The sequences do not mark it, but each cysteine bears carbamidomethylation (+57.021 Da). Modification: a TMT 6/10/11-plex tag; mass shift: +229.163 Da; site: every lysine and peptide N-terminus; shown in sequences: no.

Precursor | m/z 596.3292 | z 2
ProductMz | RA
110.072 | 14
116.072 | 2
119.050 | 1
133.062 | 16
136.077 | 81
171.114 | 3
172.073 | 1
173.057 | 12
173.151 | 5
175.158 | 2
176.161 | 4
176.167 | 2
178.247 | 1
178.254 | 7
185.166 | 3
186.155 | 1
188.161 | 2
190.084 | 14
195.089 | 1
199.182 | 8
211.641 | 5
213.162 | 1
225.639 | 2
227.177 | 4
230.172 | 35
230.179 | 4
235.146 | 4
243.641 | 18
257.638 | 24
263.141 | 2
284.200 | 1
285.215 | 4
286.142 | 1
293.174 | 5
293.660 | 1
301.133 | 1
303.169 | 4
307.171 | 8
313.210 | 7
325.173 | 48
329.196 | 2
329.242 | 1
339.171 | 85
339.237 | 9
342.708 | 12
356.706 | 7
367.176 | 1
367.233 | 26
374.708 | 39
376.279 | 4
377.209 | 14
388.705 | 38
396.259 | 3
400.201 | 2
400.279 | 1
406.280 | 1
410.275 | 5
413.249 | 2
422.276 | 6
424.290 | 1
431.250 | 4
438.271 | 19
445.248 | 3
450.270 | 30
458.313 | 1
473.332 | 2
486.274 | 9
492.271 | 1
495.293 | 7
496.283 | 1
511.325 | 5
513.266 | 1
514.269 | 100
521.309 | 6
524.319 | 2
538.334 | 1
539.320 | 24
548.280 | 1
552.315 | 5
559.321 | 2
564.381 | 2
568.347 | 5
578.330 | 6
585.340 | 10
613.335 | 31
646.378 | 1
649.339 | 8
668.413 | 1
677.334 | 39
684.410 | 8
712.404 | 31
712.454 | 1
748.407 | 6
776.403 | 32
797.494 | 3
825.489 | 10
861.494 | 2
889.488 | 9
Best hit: M(+15.99)HYVIIGN - 0.99
Chemical formula: C51[13C]4H87N12[15N]O14S
Explained intensity: 52%
Bonds covered: 7 of 7
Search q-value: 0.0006
Measured neutral mass: 1190.644 Da
Peptide ends: one end was not made by the enzyme
Order taken from the database: none
Peak assignments: 133.06: y1+, 190.08: y2+, 303.17: y3+, 377.21: b1+, 514.27: b2+, 677.33: b3+, 776.40: b4+, 388.71: b4++, 889.49: b5+, 445.25: b5++, 172.07: y2-H2O+, 173.06: y2-NH3+, 286.14: y3-NH3+, 450.27: b2-CH4SO+, 613.34: b3-CH4SO+, 712.40: b4-CH4SO+, 825.49: b5-CH4SO+, 486.27: a2+, 649.34: a3+, 748.41: a4+, 861.49: a5+, 284.20: int. IIG, 400.20: int. HYV, 110.07: imm. H, 136.08: imm. Y, 230.17: tag ion

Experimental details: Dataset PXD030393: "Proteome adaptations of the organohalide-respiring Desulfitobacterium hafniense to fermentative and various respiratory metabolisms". The biological source of the sample is Desulfitobacterium hafniense DCB-2. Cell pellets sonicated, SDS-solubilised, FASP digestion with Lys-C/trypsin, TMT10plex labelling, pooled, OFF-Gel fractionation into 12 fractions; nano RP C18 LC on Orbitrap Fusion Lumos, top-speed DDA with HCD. Conditions of this sample: strain: DCB-2; material: cells; extract: OFF-Gel peptide fraction; fraction: 09. Enzyme: trypsin. Which instrument and fragmentation? Orbitrap Fusion Lumos and HCD.